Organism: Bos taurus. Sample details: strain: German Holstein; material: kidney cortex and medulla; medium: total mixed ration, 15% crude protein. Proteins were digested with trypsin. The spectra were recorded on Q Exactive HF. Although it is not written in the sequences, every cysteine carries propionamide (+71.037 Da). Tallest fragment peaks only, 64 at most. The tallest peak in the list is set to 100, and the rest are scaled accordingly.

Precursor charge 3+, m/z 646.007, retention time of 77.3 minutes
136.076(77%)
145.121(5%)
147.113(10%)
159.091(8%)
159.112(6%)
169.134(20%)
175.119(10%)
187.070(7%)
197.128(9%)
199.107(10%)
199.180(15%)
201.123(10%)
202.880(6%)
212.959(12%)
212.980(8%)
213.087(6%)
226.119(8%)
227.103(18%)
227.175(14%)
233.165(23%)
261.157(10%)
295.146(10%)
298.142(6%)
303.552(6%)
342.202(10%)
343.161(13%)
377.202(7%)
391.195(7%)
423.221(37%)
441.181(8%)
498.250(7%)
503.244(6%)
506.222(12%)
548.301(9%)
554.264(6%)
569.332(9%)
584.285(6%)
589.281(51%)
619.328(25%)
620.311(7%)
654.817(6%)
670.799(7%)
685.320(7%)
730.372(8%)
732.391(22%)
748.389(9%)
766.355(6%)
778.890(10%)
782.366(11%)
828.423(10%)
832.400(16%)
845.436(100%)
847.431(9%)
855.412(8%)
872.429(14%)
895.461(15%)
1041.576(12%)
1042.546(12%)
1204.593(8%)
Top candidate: IIDINYYPVPEASLSNK
Confidence: 99%
Next best: none in contention
Mods: none | Molecular formula: C89H138N20O28 | Matched intensity: 59% | Bond coverage: 10 of 16 | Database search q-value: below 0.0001 | Source protein: Ribonucleoside-diphosphate reductase (RRM1, F1MSF1) | Protein's organism: Bos taurus | Order taken from the database: I4-N5, P8-V9, E11-A12, S13-S15
Peak labels: Y immonium = 136.076; y_1 = 147.113; int(PV-CO) = 169.134; int(PV) = 197.128; int(PE-CO) = 199.107; a_2 = 199.180; int(SL) = 201.123; int(PE) = 227.103; b_2 = 227.175; y_2 = 261.157; int(PEA) = 298.142; b_3 = 342.202; int(DIN) = 343.161; int(INY) = 391.195; y_8++ = 423.221; int(DINY) = 506.222; y_5 = 548.301; int(INYY) = 554.264; b_5 = 569.332; y_7-H2O = 730.372; b_6 = 732.391; y_7 = 748.389; y_8-NH3 = 828.423; y_8 = 845.436; y_15++ = 855.412; b_7 = 895.461; y_10 = 1041.576